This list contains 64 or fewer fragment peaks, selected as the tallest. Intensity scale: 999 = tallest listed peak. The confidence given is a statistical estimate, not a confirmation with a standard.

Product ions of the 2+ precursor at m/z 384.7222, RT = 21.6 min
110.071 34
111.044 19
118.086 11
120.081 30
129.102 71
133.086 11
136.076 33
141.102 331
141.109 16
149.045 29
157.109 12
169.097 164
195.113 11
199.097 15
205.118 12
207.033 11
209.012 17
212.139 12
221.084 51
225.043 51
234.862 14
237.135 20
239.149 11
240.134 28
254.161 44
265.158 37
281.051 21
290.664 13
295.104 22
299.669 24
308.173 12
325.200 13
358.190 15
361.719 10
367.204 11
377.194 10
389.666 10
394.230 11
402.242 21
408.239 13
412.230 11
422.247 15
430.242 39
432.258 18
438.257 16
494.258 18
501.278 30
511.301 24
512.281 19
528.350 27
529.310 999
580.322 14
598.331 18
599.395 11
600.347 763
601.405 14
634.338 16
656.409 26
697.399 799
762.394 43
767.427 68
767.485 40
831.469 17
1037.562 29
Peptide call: APAPRASV (65%); or APAPERK (35%)
Neutral mass: 767.430 Da
Identified fragments under the best match:
118.086,y1 +V
205.118,y2 +S
432.258,y4 +RA
529.310,y5 +P
265.158,y5++
600.347,y6 +A
697.399,y7 +P
169.097,b2 +AP
240.134,b3 +A
511.301,y5-H2O
512.281,y5-NH3
141.102,a2
212.139,a3
254.161,int. PR
325.200,int. APR
412.230,int. PRAS
580.322,int. PAPRAS

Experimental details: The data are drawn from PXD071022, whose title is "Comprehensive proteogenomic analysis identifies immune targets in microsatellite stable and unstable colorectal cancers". The biological material was derived from Homo sapiens. Sample details: material: primary tumor tissue (colon); clinical group: colorectal adenocarcinoma; extract: HLA class I peptides (W6/32 immunoprecipitation). Protease treatment was omitted before the peptides were measured. Instrument for these spectra: Orbitrap Ascend.